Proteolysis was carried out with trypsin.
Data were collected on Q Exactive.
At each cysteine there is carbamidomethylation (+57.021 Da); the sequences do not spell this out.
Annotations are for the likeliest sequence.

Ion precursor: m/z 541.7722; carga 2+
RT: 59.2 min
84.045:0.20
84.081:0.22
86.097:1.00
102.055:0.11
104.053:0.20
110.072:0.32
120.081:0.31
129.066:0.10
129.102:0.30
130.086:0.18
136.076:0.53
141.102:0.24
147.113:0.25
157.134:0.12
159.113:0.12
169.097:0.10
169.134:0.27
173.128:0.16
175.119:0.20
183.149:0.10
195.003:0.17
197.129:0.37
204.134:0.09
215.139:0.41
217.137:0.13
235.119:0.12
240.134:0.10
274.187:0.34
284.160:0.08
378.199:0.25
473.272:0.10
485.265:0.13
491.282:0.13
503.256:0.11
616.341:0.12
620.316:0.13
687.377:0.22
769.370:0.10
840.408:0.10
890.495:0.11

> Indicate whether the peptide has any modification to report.
Negative.

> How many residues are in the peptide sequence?
10 residues.

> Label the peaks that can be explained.
86.097 immonium L/I, 136.076 immonium Y, 215.139 a_2, 129.102 y_1-H2O, 147.113 y_1, 378.199 y_4, 84.081 immonium K-NH3, 84.045 immonium E-H2O, 130.086 y_1-NH3, 491.282 y_5, 102.055 a_1, 769.370 y_7, 840.408 y_8, 473.272 y_5-H2O, 204.134 y_2

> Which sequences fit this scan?
EIADYLSSGK (firm, 99%)

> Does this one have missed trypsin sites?
Missed sites: 0.

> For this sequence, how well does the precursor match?
Computed m/z 541.7719, giving +0.6 ppm error.

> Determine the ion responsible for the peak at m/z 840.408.
The annotation at m/z 840.408 is y_8, which stands for the last 8 residues (ADYLSSGK), charge 1+.